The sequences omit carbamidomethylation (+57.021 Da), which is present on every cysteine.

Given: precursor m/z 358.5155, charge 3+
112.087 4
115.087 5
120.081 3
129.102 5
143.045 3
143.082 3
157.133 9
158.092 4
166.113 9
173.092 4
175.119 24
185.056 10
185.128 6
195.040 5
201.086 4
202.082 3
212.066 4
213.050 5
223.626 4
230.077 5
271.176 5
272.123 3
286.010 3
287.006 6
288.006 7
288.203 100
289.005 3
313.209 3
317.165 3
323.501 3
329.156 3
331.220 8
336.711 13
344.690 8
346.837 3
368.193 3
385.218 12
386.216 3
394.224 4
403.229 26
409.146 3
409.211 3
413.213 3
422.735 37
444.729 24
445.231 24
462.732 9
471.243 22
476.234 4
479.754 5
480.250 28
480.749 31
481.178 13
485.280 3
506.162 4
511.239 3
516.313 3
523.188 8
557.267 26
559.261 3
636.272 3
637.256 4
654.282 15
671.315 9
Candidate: DNGDRIDLR - 99%
Modifications: none | Calculated mass: 1072.5261 Da | Explained intensity: 48% | Cleavages seen: 8 of 8 | From protein: DNA-directed RNA polymerase II subunit RPB1 (POLR2A, P24928) | Residues: 422-430 | Species: Homo sapiens | Observed mass: 1072.525 Da
Annotation:
175.119: y1
288.203: y2
403.229: y3
516.313: y4
336.711: y5^2
394.224: y6^2
422.735: y7^2
479.754: y8^2
230.077: b2
671.315: b6
158.092: y1-NH3
271.176: y2-NH3
385.218: y3-H2O
471.243: y8-NH3^2
212.066: b2-H2O
213.050: b2-NH3
654.282: b6-NH3
202.082: a2
329.156: internal GDR
112.087: imm. R-NH3

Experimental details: The origin of the sample is Homo sapiens. Enzymatic digestion was performed using trypsin. Fragmentation technique: HCD.